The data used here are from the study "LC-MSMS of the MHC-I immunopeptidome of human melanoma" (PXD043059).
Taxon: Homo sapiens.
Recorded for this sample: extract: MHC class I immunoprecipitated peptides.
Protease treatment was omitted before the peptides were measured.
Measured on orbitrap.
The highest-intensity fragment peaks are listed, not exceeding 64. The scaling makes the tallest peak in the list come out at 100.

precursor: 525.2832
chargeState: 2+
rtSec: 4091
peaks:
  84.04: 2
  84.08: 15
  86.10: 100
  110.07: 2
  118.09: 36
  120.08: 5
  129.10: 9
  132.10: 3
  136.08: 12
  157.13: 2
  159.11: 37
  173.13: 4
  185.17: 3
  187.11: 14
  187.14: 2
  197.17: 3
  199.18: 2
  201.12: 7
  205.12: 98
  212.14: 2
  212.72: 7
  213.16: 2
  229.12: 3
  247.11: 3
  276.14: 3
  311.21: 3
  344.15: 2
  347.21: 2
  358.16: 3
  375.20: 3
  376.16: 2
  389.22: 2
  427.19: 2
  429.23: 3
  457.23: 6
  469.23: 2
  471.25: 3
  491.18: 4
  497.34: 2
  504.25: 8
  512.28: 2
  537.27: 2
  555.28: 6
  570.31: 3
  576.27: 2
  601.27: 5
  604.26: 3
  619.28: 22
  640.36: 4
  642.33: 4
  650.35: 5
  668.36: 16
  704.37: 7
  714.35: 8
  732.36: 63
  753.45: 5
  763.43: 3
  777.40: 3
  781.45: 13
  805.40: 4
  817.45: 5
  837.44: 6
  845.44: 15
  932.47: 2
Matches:
#1 KM[+15.9949]VEDLISV [near certain, 99%]
Matched intensity: 77%; Bond coverage: 7 of 8; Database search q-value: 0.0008; Residues whose order the peaks leave open: K1-M2
Fragment ions: 118.09 is y1+, 205.12 is y2+, 276.14 is b2+, 375.20 is b3+, 504.25 is b4+, 619.28 is b5+, 732.36 is b6+, 845.44 is b7+, 932.47 is b8+, 187.11 is y2-H2O+, 212.14 is b2-CH4SO+, 311.21 is b3-CH4SO+, 555.28 is b5-CH4SO+, 601.27 is b5-H2O+, 668.36 is b6-CH4SO+, 714.35 is b6-H2O+, 781.45 is b7-CH4SO+, 347.21 is a3+, 704.37 is a6+, 817.45 is a7+, 173.13 is int. IS-CO, 201.12 is int. IS, 229.12 is int. VE, 247.11 is int. M[+15.9949]V, 344.15 is int. VED, 358.16 is int. EDL, 376.16 is int. M[+15.9949]VE, 429.23 is int. DLIS, 457.23 is int. VEDL, 471.25 is int. EDLI, 491.18 is int. M[+15.9949]VED, 84.04 is imm(E-H2O), 84.08 is imm(K-NH3), 86.10 is imm(L/I)